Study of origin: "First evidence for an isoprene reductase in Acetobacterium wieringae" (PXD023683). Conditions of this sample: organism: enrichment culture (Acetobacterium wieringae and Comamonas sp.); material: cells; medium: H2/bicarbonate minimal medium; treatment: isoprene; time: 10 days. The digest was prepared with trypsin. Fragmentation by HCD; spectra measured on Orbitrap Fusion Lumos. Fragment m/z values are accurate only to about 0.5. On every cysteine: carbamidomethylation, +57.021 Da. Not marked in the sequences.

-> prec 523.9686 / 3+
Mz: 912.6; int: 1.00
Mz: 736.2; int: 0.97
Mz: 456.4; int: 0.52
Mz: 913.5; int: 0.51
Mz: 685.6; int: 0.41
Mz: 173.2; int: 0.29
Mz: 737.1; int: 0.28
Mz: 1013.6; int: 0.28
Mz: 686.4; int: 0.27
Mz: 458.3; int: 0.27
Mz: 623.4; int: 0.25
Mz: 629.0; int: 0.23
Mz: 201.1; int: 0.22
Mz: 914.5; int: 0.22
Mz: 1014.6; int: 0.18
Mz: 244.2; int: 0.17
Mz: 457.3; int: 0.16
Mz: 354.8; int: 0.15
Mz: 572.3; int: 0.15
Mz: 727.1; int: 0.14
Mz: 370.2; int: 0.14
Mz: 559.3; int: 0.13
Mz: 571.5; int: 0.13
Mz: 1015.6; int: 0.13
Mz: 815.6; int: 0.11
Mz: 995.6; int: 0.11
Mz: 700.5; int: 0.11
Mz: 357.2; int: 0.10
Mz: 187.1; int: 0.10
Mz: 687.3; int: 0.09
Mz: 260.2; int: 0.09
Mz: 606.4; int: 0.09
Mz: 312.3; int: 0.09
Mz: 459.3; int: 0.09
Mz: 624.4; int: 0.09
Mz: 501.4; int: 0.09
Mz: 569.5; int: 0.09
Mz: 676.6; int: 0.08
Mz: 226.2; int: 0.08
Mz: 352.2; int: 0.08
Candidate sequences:
1. VTLDKTPDMLPVLK | 99%
Chemical formula: C71H124N16O21S; Precursor error: -0.5 ppm; Cleavages seen: 12 of 13
Identified fragments:
173.2  a_2
201.1  b_2
260.2  y_2
456.4  y_4
457.3  y_4+i
501.4  b_9(2+)
569.5  y_5
571.5  y_10(2+)
606.4  b_11(2+)
629.0  y_11(2+)
676.6  y_12-18(2+)
685.6  y_12(2+)
700.5  y_6
727.1  y_13-18(2+)
736.2  y_13(2+)
815.6  y_7
912.6  y_8
913.5  y_8+i
995.6  y_9-18
1013.6  y_9
1014.6  y_9+i